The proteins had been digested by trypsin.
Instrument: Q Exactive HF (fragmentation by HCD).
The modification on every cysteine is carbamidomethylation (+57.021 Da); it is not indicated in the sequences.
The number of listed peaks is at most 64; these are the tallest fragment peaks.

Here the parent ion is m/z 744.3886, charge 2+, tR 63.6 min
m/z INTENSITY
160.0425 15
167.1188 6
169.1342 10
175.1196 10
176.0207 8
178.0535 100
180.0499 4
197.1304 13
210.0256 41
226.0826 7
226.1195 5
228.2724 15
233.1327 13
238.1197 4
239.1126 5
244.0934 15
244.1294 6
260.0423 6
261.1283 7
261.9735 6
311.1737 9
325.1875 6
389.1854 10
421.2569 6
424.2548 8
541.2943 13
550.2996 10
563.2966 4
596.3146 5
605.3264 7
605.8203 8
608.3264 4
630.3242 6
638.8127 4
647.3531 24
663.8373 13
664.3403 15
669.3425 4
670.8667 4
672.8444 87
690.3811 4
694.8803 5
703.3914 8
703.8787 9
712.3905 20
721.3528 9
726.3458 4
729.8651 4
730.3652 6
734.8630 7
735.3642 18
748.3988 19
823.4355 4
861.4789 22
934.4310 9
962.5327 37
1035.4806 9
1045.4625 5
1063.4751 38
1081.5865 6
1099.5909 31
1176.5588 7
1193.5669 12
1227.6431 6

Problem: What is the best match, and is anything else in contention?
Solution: M[Oxidation]LQHTLTPEVFR - 0.99

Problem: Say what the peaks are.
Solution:
175.1196: y1
197.1304: b2-CH4SO
233.1327: a2
261.1283: b2
325.1875: b3-CH4SO
389.1854: b3
421.2569: y3
541.2943: y9-H2O++
550.2996: y4
563.2966: b5-CH4SO
605.3264: y10-H2O++
605.8203: y10-NH3++
630.3242: y5-NH3
647.3531: y5
670.8667: y11++
712.3905: precursor-CH4SO++
748.3988: y6
861.4789: y7
962.5327: y8
1081.5865: y9-H2O
1099.5909: y9
1227.6431: y10

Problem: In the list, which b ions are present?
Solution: b2 and b3.

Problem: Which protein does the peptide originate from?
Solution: Aminopeptidase N-like (LOC112465755, A0A6J1R8V3, Temnothorax curvispinosus), residues 94 to 105.